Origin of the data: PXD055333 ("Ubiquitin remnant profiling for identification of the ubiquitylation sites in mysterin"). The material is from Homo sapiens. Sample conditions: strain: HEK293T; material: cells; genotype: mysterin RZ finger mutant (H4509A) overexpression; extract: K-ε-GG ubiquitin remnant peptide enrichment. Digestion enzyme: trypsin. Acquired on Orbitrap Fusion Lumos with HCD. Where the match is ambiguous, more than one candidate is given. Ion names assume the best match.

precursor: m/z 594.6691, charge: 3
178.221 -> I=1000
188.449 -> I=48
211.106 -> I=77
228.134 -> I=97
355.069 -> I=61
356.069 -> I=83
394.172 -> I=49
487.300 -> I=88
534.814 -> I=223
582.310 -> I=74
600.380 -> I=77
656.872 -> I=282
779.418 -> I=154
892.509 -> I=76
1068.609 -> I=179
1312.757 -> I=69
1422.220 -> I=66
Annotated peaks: 487.300 = y4 | 600.380 = y5 +L | 1068.609 = y8 +PEK(+114.04) | 534.814 = y8^2+ | 1312.757 = y10 +PF | 656.872 = y10^2+ | 228.134 = b2 +VQ | 211.106 = b2-NH3
Possible sequences:
1. VQLEPFPEK(+114.04)LLQAR, probability 0.90
Precursor error: +1.1 ppm | Bond coverage: 5 of 13 | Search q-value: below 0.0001 | Source protein: Deoxyguanosine kinase, mitochondrial (DGUOK, Q16854) | Residues: 121-134 | Protein's organism: Homo sapiens | Observed mass: 1780.985 Da